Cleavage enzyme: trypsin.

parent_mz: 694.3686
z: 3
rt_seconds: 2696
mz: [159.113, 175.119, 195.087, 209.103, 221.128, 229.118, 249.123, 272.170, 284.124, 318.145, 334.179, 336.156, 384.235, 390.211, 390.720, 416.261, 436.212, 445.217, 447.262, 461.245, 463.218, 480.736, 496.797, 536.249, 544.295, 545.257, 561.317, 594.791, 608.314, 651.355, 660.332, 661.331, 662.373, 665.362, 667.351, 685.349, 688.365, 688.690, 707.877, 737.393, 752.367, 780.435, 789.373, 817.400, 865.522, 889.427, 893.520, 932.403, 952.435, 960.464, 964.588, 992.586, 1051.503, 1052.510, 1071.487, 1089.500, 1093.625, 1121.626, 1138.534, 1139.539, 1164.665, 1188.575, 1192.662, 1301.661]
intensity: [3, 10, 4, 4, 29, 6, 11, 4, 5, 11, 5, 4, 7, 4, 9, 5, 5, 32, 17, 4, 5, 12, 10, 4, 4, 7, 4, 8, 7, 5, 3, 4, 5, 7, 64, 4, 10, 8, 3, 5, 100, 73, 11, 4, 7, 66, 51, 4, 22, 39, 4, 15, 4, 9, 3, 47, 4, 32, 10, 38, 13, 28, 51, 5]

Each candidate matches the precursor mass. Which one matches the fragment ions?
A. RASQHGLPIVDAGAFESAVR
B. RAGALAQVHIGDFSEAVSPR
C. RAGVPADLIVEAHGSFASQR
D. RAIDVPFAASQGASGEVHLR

Option C. b and y ions matched: 2 for A, 3 for B, 29 for C and 1 for D.

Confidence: 99%
Identified fragments: 175.12 (y1) | 195.09 (int(HG)) | 209.10 (int(AH)) | 229.12 (int(DL)) | 284.12 (int(PAD)) | 334.18 (b7(2+)) | 384.24 (b4) | 390.21 (y3) | 390.72 (b8(2+)) | 436.21 (y8-18(2+)) | 445.22 (y8(2+)) | 447.26 (b9(2+)) | 461.25 (y4) | 480.74 (y9(2+)) | 496.80 (b10(2+)) | 536.25 (y10-18(2+)) | 545.26 (y10(2+)) | 561.32 (b11(2+)) | 594.79 (y11(2+)) | 608.31 (y5) | 665.36 (b13(2+)) | 667.35 (b7) | 688.37 (precursor-18(3+)) | 688.69 (precursor-17(3+)) | 707.88 (y13(2+)) | 737.39 (b15(2+)) | 752.37 (y7) | 780.44 (b8) | 865.52 (a9) | 889.43 (y8) | 893.52 (b9) | 960.46 (y9) | 964.59 (a10) | 992.59 (b10) | 1071.49 (y10-18) | 1089.50 (y10) | 1121.63 (b11) | 1164.67 (a12) | 1188.58 (y11) | 1192.66 (b12) | 1301.66 (y12)
Further peaks fit a co-eluting peptide: TFSVYEEDLQR (2+, m/z 693.83): 249.12 (b2) | 336.16 (b3) | 416.26 (y3) | 660.33 (y5) | 789.37 (y6) | 952.44 (y7) | 1051.50 (y8) | 1138.53 (y9)